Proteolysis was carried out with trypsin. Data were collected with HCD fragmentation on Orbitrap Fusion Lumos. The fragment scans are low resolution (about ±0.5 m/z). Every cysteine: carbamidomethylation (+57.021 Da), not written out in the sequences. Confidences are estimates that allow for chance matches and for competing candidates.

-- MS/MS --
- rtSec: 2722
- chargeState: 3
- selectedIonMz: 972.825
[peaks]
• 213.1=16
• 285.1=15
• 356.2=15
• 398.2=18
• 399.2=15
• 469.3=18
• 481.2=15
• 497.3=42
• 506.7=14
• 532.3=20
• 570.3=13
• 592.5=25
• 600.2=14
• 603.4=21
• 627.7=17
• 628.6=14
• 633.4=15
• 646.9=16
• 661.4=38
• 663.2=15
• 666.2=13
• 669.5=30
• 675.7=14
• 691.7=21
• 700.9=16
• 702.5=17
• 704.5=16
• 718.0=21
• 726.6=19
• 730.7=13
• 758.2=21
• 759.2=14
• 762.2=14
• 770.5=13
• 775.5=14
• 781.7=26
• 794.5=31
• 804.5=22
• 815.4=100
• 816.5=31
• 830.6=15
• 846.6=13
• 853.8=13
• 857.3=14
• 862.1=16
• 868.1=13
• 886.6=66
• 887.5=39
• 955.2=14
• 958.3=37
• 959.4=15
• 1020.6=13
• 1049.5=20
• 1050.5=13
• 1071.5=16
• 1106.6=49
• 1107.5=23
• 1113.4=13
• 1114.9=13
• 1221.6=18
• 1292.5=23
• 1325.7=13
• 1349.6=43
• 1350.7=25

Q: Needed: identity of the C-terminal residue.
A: Lysine [K].

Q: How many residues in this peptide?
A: It has 31 residues.

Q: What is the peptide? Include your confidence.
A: VIVGGAPVTPEYAAEIGADGYAPDAGSAAVK
Conf.: 99%

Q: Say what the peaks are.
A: 213.1 b2 | 497.3 b6 | 532.3 y6 | 603.4 y7 | 646.9 y14 2+ | 775.5 b16-H2O 2+ | 794.5 b9 | 815.4 y9 | 816.5 y9 13C | 886.6 y10 | 887.5 y10 13C | 1020.6 b11 | 1049.5 y11 | 1050.5 y11 13C | 1106.6 y12 | 1107.5 y12 13C | 1221.6 y13 | 1292.5 y14 | 1325.7 b14 | 1349.6 y15 | 1350.7 y15 13C

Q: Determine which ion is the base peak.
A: The ion y9 gives the peak at m/z 815.4; it corresponds to the last 9 residues (PDAGSAAVK), charge 1+.

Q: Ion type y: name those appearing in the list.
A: y6, y7, y9, y10, y11, y12, y13, y14 and y15.

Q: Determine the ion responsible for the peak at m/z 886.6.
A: At m/z 886.6: y10, corresponding to the last 10 residues (APDAGSAAVK), charge 1+.

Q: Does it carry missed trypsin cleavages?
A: It has none.